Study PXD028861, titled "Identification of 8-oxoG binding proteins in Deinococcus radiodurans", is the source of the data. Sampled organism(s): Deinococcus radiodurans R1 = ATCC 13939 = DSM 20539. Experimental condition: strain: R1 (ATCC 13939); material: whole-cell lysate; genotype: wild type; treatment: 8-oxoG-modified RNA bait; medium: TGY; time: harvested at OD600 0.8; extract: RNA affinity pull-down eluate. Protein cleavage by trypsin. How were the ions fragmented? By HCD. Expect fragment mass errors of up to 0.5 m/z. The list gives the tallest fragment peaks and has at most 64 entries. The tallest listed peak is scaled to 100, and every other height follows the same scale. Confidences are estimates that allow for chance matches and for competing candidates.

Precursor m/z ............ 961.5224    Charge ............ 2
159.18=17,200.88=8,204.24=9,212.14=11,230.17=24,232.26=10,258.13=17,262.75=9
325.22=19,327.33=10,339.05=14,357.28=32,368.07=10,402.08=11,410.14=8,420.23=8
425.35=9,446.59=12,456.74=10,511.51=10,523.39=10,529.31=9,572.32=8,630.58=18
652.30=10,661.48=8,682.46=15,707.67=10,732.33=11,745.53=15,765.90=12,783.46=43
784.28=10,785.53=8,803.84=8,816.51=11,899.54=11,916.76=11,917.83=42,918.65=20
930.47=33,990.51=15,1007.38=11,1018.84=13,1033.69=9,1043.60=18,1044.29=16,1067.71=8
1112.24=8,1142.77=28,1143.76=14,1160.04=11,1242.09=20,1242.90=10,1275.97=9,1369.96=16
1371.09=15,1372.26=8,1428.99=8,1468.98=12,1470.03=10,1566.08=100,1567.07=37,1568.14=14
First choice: QEVPVGAVVLNADGEIVGR
Posterior probability: 98%
Chemical formula: C83H140N24O28 | Calculated monoisotopic mass: 1921.0269 Da | Error: +1.7 ppm | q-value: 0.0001 | Protein match: tRNA(Ile)-lysidine synthase (tilS, Q9RV23) | Location: 422-440 | Measured neutral mass: 1921.030 Da
What each peak is: a2 (230.17), y2 (232.26), b2 (258.13), b3 (357.28), y6 (630.58), y7 (745.53), y16++ (783.46), y8 (816.51), y9 (930.47), y10 (1043.60), y11 (1142.77), y11 isotope (1143.76), y14 (1369.96), y14 isotope (1371.09), y15 (1468.98), y15 isotope (1470.03), y16 (1566.08), y16 isotope (1567.07)